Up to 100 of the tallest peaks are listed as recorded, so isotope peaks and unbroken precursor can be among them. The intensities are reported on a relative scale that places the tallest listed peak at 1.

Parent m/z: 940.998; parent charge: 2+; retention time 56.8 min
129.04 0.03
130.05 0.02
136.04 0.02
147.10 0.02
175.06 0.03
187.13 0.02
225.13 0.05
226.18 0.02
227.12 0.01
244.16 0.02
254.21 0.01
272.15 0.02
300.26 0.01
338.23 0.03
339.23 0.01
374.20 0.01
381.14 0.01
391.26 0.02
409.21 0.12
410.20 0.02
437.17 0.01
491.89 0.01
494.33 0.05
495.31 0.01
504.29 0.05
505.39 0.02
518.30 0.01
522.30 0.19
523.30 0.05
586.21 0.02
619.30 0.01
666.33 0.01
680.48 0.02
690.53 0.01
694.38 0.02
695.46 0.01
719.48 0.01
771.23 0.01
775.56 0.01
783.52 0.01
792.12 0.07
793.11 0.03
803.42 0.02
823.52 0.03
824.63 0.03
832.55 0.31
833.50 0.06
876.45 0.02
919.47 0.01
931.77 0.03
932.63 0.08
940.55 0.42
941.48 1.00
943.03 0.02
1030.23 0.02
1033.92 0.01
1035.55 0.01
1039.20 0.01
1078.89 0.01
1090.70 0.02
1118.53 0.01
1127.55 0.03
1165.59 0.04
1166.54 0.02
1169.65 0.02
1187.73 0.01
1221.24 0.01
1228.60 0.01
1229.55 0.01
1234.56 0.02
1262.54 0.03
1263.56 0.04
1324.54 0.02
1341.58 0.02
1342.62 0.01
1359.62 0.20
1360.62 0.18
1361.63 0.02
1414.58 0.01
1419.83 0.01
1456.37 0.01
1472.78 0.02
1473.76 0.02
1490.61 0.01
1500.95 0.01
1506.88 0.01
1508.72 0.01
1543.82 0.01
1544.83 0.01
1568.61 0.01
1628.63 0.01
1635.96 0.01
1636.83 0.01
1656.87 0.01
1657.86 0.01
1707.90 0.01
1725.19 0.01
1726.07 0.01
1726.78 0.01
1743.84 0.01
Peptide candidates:
  HSLALPPGGVEEHGPAVTL: 99%
Modifications: none; Chemical formula: C84H133N23O26; Calculated mass: 1879.9792 Da; Cleavages seen: 9 of 18; Protein match: Partitioning defective 6 homolog gamma (PARD6G, Q9BYG4); Organism: Homo sapiens; Residues the ladder does not order: H1-S2, G8-E11, G14-L19
Fragment assignments: b_2 (225.13), b_3 (338.23), a_4 (381.14), b_4-H2O (391.26), b_4 (409.21), b_4 M+1 (410.20), a_5 (494.33), b_5-H2O (504.29), b_5-H2O M+1 (505.39), b_5 (522.30), b_5 M+1 (523.30), b_6 (619.30), y_14^2 (680.48), y_7 (694.38), y_7 M+1 (695.46), y_8 (823.52), prec-H2O^2 (931.77), y_11-H2O (1090.70), y_12 (1165.59), y_12 M+1 (1166.54), b_12-H2O (1169.65), b_12 (1187.73), y_13 (1262.54), b_13 (1324.54), y_14 (1359.62), y_14 M+1 (1360.62), y_15 (1472.78), y_15 M+1 (1473.76), y_16 (1543.82), y_16 M+1 (1544.83), y_17 (1656.87), y_17 M+1 (1657.86)

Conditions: The analysed material came from Homo sapiens. The sample: strain: HEK; material: cell lysate; extract: GFP-Trap immunoprecipitation, on-bead trypsin/LysC digest; time: 2 days after transfection. Cleavage enzyme: trypsin. How were the spectra acquired? On Orbitrap Fusion, using HCD. Low-resolution MS/MS; allow 0.5 m/z on fragment masses.